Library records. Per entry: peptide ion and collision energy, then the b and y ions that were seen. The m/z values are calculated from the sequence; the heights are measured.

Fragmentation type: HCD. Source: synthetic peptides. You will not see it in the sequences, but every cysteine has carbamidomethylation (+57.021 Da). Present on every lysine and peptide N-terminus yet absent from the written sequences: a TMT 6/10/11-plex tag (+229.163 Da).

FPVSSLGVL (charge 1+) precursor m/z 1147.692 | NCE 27
377.239	719	b_1+
474.291	50	b_2+
573.360	380	b_3+
575.340	20	y_6+
660.392	280	b_4+
747.424	370	b_5+
771.461	529	y_8+
860.508	559	b_6+
917.529	430	b_7+
1016.598	999	b_8+

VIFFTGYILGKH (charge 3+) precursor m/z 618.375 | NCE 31
156.077	609	y_1+
257.171	70	y_2++
285.682	250	y_3++
329.239	70	b_1+
342.224	559	y_4++
398.766	250	y_5++
442.323	100	b_2+
480.297	70	y_6++
508.808	50	y_7++
513.335	130	y_2+
559.332	40	y_8++
570.356	999	y_3+
589.391	190	b_3+
632.866	20	y_9++
683.440	789	y_4+
706.400	20	y_10++
736.460	180	b_4+
762.942	20	y_11++
796.524	190	y_5+
837.507	120	b_5+
849.523	470	b_11++
894.529	759	b_6+
959.588	20	y_6+
1016.609	40	y_7+
1057.592	569	b_7+
1117.657	20	y_8+
1170.676	190	b_8+
1283.760	40	b_9+

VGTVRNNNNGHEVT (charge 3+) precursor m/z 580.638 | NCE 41
110.071	569	H immonium
120.066	30	y_1+
219.134	20	y_2+
329.239	30	b_1+
371.742	20	b_5++
386.260	20	b_2+
485.785	50	b_7++
487.308	40	b_3+
542.807	150	b_8++
599.828	200	b_9++
628.339	999	b_10++
696.868	130	b_11++
761.390	30	b_12++
1255.670	10	b_10+

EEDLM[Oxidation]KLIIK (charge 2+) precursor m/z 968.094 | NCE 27
359.213	150	b_1+
376.276	999	y_1+
488.255	160	b_2+
489.360	599	y_2+
536.897	70	y_5++
602.444	240	y_3+
603.282	659	b_3+
666.956	639	y_7++
715.528	200	y_4+
716.366	70	b_4+
723.918	210	b_8++
724.470	230	y_8++
780.460	400	b_9++
788.991	310	y_9++
863.402	90	b_5+
1072.786	130	y_5+
1332.905	210	y_7+
1446.828	180	b_8+
1559.912	160	b_9+

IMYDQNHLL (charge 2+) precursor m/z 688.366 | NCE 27
245.186	40	y_2+
343.254	30	b_1+
382.245	80	y_3+
474.295	30	b_2+
496.288	20	y_4+
566.276	999	b_7++
622.818	609	b_8++
624.346	40	y_5+
637.358	20	b_3+
752.385	140	b_4+
880.444	60	b_5+
994.487	280	b_6+
1033.477	20	y_8+
1131.545	30	b_7+

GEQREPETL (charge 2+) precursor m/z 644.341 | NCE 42
132.102	205	y_1+
233.150	457	y_2+
287.192	337	b_1+
350.701	842	b_4++
415.222	493	b_5++
416.234	999	b_2+
459.245	229	y_4+
463.748	108	b_6++
501.249	48	y_8++
528.270	470	b_7++
544.293	470	b_3+
578.793	156	b_8++
700.394	48	b_4+
744.389	60	y_6+
829.437	48	b_5+
872.447	337	y_7+
1055.532	36	b_7+

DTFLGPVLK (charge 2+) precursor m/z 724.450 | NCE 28
345.197	430	b_1+
376.276	519	y_1+
446.245	260	b_2+
489.360	290	y_2+
588.428	20	y_3+
593.313	420	b_3+
685.481	519	y_4+
706.397	769	b_4+
742.502	999	y_5+
763.419	480	b_5+
855.586	260	y_6+
959.540	130	b_7+
1002.655	120	y_7+
1072.624	170	b_8+
1103.703	180	y_8+

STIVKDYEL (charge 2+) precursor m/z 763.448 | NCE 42
132.102	20	y_1+
317.202	529	b_1+
418.250	929	b_2+
494.334	150	b_5++
531.334	999	b_3+
551.847	929	b_6++
630.402	539	b_4+
633.379	80	b_7++
697.900	110	b_8++
896.493	210	y_5+
995.561	160	y_6+
1108.645	80	y_7+
1209.693	70	y_8+